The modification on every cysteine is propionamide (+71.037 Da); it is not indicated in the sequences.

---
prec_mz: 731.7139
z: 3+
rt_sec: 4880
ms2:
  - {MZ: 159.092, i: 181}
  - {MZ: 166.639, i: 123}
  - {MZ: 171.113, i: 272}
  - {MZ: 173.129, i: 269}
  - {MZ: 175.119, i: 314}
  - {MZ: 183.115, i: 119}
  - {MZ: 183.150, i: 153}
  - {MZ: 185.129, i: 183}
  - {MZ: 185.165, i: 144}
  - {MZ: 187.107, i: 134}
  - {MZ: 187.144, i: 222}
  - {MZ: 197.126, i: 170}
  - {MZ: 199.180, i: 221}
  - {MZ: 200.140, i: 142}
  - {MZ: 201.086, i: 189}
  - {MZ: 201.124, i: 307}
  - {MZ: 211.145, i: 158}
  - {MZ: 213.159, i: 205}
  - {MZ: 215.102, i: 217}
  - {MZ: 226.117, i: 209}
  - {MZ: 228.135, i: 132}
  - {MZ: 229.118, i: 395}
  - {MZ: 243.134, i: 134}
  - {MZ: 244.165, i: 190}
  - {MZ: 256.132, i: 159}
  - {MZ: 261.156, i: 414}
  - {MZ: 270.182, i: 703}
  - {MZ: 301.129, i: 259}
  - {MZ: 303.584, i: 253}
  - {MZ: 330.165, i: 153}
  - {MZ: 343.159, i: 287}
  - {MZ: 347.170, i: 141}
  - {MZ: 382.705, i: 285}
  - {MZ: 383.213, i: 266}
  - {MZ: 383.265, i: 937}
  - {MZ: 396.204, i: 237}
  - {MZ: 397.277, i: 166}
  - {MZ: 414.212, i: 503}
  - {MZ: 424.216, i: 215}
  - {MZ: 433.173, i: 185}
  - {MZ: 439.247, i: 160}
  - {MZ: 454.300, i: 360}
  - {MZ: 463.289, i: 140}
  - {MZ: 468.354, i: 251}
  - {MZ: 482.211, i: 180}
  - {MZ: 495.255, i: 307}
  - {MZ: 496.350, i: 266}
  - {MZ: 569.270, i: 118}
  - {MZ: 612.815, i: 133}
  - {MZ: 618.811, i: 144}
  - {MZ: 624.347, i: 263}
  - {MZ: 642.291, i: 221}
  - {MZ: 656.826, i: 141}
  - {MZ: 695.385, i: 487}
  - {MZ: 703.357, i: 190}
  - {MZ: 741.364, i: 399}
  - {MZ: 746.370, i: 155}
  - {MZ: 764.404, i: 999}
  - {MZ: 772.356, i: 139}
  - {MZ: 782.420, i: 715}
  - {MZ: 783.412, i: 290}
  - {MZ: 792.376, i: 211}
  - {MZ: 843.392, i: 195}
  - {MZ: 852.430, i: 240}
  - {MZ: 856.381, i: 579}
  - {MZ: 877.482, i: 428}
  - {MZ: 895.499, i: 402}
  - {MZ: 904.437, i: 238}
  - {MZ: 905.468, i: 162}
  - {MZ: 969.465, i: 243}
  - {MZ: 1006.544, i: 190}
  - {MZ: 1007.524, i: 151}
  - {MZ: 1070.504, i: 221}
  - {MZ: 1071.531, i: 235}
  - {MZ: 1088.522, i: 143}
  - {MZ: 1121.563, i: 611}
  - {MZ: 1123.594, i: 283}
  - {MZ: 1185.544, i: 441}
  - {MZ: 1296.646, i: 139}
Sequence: HYLPLASILDTLDVM[Oxidation]AYNK [high]
PTMs: oxidation on M15 | Chemical formula: C100H157N23O30S | Calculated monoisotopic mass: 2192.1187 Da | Precursor mass error: +0.5 ppm | Matched intensity: 41% | Cleavages seen: 16 of 18 | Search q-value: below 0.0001 | Protein: Beta-hexosaminidase subunit alpha (HEXA, Q0V8R6) | Residues: 179-197 | Taxon: Bos taurus | Precursor neutral mass: 2192.120 Da | Order not shown by the fragments: H1-Y2, N18-K19
What each peak is: 256.132 -> b4^2, 261.156 -> y2, 301.129 -> b2, 330.165 -> int. LDT, 382.705 -> b7-H2O^2, 396.204 -> b3-H2O, 414.212 -> b3, 424.216 -> y3, 433.173 -> int. DVM[Oxidation]A, 439.247 -> b8-H2O^2, 495.255 -> y4, 624.347 -> b5, 642.291 -> y5, 695.385 -> b6, 741.364 -> y6, 764.404 -> b7-H2O, 782.420 -> b7, 856.381 -> y7, 877.482 -> b8-H2O, 895.499 -> b8, 905.468 -> y8-CH4SO, 969.465 -> y8, 1070.504 -> y9, 1123.594 -> b10, 1185.544 -> y10

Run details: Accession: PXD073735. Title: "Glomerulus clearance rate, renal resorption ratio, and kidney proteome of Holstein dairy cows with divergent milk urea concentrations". The sample was taken from Bos taurus. Sample details: strain: German Holstein; material: kidney cortex and medulla; medium: total mixed ration, 15% crude protein. For digestion, trypsin was used. MS instrument: Q Exactive HF.